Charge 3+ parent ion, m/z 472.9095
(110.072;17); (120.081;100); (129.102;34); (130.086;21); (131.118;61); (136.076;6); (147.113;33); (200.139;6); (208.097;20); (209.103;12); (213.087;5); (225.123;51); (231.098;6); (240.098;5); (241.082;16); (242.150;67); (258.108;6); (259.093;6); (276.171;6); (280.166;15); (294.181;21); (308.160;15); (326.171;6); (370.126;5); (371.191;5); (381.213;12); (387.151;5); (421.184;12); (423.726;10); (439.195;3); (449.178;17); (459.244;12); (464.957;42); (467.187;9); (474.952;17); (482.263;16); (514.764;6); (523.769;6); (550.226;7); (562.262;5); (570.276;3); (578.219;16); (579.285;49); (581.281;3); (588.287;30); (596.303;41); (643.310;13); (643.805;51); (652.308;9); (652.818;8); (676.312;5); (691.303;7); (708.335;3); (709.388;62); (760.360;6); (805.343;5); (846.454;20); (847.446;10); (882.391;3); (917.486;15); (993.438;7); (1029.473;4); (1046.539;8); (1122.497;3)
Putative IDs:
#1 LQEEAHLNTSFK [secure]
Modifications: none; Molecular formula: C62H97N17O21; Monoisotopic mass: 1415.7045 Da; Mass error: +1.5 ppm; Share of listed intensity explained: 72%; Bond coverage: 11 of 11
Annotation: imm(F) 120.081, b2 242.150, y6 709.388, y11-NH3^2 643.805, b2-NH3 225.123, y5-NH3 579.285, y5 596.303, y1-H2O 129.102, y1 147.113, y10^2 588.287, y2 294.181, y1-NH3 130.086, y7 846.454, imm(H) 110.072, y4 482.263, EE-H2O internal 241.082, y8 917.486, y11-H2O^2 643.310, y3 381.213, AH internal 209.103, y8^2 459.244, y7^2 423.726, y11^2 652.308, EEAH internal 467.187, y9 1046.539, b6-NH3 691.303, EE internal 259.093, y9-H2O^2 514.764, y2-H2O 276.171, y9^2 523.769, QE internal 258.108, EE-CO internal 231.098, b3 371.191, QE-H2O internal 240.098, QEE internal 387.151, b6 708.335

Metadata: Taxonomy: Homo sapiens. Ions fragmented via HCD.